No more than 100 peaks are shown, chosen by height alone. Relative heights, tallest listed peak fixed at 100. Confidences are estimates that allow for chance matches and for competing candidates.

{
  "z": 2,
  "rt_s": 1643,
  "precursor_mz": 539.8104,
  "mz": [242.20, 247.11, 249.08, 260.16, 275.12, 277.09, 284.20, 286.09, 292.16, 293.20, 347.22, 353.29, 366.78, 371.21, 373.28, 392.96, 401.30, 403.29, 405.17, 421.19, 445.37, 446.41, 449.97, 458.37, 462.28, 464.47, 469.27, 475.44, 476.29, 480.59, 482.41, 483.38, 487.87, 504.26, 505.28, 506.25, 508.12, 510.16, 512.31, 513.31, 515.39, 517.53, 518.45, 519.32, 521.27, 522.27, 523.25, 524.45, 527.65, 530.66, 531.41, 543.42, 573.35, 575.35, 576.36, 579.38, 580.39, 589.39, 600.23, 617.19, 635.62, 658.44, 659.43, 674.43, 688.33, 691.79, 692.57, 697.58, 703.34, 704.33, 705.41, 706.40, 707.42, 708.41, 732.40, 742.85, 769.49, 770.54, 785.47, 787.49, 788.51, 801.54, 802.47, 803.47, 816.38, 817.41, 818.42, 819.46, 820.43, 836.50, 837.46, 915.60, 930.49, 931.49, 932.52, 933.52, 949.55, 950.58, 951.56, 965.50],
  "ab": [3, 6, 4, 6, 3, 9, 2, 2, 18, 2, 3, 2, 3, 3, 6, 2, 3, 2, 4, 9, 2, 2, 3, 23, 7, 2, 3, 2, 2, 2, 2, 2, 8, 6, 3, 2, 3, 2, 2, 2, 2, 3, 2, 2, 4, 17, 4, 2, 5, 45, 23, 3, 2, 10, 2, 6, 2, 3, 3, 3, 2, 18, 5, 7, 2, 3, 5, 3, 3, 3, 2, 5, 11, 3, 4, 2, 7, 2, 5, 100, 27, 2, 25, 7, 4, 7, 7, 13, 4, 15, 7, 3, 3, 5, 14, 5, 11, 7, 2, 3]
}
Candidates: {"YKEDGIILK": "firm"}
Elemental formula: C50H83N11O15
Theoretical neutral mass: 1077.6070 Da
Matched intensity: 53%
Bond coverage: 7 of 8
Peak identities: 260.16 (y_2+) | 373.28 (y_3+) | 543.42 (y_5+) | 658.44 (y_6+) | 787.49 (y_7+) | 458.37 (y_8++) | 292.16 (b_2+) | 421.19 (b_3+) | 706.40 (b_6+) | 819.46 (b_7+) | 932.52 (b_8+) | 242.20 (y_2-H2O+) | 769.49 (y_7-H2O+) | 275.12 (b_2-NH3+) | 403.29 (b_3-H2O+) | 575.35 (b_5-H2O+) | 688.33 (b_6-H2O+) | 802.47 (b_7-NH3+) | 530.66 (p-H2O++) | 659.43 (y_6+ isotope) | 788.51 (y_7+ isotope) | 803.47 (b_7-NH3+ isotope) | 820.43 (b_7+ isotope) | 933.52 (b_8+ isotope)

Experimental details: Metaproteomics of a methanogenic limonene-degrading enrichment culture containing Methanosaeta and the Omnitrophica (OP3) epibiont Candidatus Velamenicoccus archaeovorus, to study its predatory metabolism. Two replicate cultures were split by differential centrifugation into three cell fractions (10kS cells, 100S aggregates, 100S cells), each separated by SDS-PAGE into 10 gel slices. Recorded for this sample: run type: fraction series; organism: Methanosaeta and Candidatus Velamenicoccus archaeovorus (enrichment culture); material: cells; medium: methanogenic medium with limonene as carbon source; fraction: gel slice 10. Digestion enzyme: trypsin. Acquisition: CID on LTQ Orbitrap Velos. Fragment masses are of low resolution, good to about 0.5 m/z.